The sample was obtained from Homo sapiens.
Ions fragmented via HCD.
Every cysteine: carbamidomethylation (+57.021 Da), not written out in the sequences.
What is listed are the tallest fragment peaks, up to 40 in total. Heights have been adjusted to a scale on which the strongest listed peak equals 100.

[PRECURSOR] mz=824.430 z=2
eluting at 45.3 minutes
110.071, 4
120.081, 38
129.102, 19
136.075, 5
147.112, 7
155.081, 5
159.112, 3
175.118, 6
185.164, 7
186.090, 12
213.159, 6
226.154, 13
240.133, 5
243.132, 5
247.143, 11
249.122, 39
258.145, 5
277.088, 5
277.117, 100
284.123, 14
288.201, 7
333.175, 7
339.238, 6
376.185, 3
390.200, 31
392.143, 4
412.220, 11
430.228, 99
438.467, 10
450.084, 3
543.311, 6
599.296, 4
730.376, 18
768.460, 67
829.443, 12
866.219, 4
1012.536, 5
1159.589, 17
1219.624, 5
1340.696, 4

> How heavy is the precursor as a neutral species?
Neutral mass: 1646.845 Da; formula: (m/z − 1.00728) × 2.

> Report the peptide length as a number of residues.
14 amino acid residues.

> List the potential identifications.
FEIVFEDPKIPGEK
Confidence in the match: high, 99%
Competing matches: -

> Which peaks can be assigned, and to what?
120.081 is immonium F; 129.102 is y1-H2O; 147.112 is y1; 155.081 is int PG; 185.164 is int IV-CO; 213.159 is int IV; 226.154 is int PK; 243.132 is int EI; 247.143 is int VF; 249.122 is a2; 258.145 is y2-H2O; 277.117 is b2; 284.123 is int PGE; 333.175 is y3; 339.238 is int PKI; 376.185 is int VFE; 390.200 is b3; 392.143 is int FED; 412.220 is y4-H2O; 430.228 is y4; 543.311 is y5; 768.460 is y7; 1012.536 is y9; 1159.589 is y10

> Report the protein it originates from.
Bifunctional glutamate/proline--tRNA ligase (EPRS1, P07814), residues 1252 to 1265.

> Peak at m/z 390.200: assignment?
The peak at m/z 390.200 belongs to b3, i.e. the first 3 residues (FEI), charge 1+.